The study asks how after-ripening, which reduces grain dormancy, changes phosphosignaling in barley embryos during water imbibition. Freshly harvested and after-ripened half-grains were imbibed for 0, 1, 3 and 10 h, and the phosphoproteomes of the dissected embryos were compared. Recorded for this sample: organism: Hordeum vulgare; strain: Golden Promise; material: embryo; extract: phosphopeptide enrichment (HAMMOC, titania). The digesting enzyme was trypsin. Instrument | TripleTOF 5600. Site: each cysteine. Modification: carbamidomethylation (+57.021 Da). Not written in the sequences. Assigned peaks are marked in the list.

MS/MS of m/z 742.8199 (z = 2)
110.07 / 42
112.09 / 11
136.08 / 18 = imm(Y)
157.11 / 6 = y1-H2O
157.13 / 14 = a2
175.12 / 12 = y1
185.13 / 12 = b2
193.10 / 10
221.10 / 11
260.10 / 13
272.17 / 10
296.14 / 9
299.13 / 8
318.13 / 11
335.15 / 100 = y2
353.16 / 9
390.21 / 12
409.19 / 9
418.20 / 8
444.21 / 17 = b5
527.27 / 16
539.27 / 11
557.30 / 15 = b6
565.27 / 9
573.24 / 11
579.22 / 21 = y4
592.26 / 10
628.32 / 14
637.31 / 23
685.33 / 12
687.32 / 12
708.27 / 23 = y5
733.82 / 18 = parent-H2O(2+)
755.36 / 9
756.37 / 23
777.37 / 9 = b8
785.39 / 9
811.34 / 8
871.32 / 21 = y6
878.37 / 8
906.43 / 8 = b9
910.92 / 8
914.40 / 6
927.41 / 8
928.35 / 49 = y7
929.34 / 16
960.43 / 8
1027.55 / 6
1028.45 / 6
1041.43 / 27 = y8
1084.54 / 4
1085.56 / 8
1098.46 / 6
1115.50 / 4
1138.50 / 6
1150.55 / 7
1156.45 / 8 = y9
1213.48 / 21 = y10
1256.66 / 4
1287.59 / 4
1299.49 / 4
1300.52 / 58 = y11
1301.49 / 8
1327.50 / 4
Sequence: ALSGDLGYEEN[Deamidated]CR, probability 99%
Mods: deamidation on N11; Mass error: +0.2 ppm; Order taken from the database: A1-L2, E10-N11